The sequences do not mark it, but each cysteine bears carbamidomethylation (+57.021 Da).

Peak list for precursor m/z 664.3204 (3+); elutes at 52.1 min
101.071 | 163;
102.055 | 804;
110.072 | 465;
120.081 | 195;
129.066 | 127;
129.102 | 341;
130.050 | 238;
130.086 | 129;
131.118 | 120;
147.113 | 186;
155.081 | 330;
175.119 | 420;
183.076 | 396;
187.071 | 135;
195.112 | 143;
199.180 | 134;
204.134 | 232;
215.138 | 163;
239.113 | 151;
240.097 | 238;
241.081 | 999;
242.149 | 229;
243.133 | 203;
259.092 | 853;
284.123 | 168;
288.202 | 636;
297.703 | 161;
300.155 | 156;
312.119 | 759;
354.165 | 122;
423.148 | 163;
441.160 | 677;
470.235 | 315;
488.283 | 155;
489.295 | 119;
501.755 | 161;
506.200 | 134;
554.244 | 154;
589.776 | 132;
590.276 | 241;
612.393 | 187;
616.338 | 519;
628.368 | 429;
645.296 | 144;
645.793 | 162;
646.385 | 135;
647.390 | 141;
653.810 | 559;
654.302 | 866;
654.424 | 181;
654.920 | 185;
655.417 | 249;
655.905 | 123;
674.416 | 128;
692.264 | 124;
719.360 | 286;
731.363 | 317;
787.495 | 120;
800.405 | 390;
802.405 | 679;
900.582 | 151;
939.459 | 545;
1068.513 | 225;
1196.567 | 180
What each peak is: immonium Q at 101.071 | immonium E at 102.055 | immonium H at 110.072 | a2 at 155.081 | y1 at 175.119 | b2 at 183.076 | internal AD at 187.071 | internal EL-CO at 215.138 | internal EE-H2O at 241.081 | internal IQ at 242.149 | internal EL at 243.133 | internal EE at 259.092 | a3 at 284.123 | y2 at 288.202 | b3 at 312.119 | b4-H2O at 423.148 | b4 at 441.160 | y8++ at 470.235 | y4 at 488.283 | b5 at 554.244 | y10-H2O++ at 589.776 | y10-NH3++ at 590.276 | y5 at 616.338 | y11-H2O++ at 653.810 | y11-NH3++ at 654.302 | y12++ at 719.360 | y6 at 731.363 | y7 at 802.405 | y8 at 939.459 | y9 at 1068.513 | y10 at 1196.567
Candidate: (pyro)-QAEELIQQEHADQAEIR
Est. probability: 99%
Elemental formula: C83H131N25O32; Calculated monoisotopic mass: 1989.9392 Da; Share of listed intensity explained: 68%; Neutral mass: 1989.939 Da; Order not fixed by the main ion series: Q1-A2, I6-Q7, A14-E15

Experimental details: The specimen is from Homo sapiens. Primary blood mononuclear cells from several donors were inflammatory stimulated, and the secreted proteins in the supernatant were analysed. Recorded for this sample: material: PBMC supernatant (secretome). Protease used: trypsin. Fragmentation | HCD.